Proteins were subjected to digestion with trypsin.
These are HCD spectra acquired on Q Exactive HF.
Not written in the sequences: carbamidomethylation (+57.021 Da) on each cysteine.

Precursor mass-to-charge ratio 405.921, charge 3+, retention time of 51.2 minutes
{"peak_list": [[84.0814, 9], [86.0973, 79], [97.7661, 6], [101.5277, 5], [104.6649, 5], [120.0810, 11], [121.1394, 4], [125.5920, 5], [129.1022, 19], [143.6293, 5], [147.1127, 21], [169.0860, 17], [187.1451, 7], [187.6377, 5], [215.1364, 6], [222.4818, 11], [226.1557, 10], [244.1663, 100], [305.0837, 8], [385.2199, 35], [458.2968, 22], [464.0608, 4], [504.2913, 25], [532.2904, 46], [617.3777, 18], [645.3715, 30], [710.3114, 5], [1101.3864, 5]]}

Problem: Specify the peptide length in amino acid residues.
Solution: Length: 10 residues.

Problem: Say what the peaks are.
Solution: y2 = 244.1663, immonium L/I = 86.0973, b4 = 532.2904, b3 = 385.2199, b5 = 645.3715, a4 = 504.2913, y4 = 458.2968, y1 = 147.1127, y1-18 = 129.1022, a5 = 617.3777, immonium F = 120.0810, y2-18 = 226.1557, immonium K-17 = 84.0814

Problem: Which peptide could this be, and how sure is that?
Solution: LRDFLLTLPK [very strong]

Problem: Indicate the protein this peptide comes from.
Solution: Single-stranded DNA-binding protein (SMACR_02284, A0A8S8ZKF1), residues 82 to 91.

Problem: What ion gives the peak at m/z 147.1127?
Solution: m/z 147.1127 is identified as y1, representing the last residue (K), charge 1+.

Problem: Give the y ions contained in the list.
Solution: y1, y2 and y4.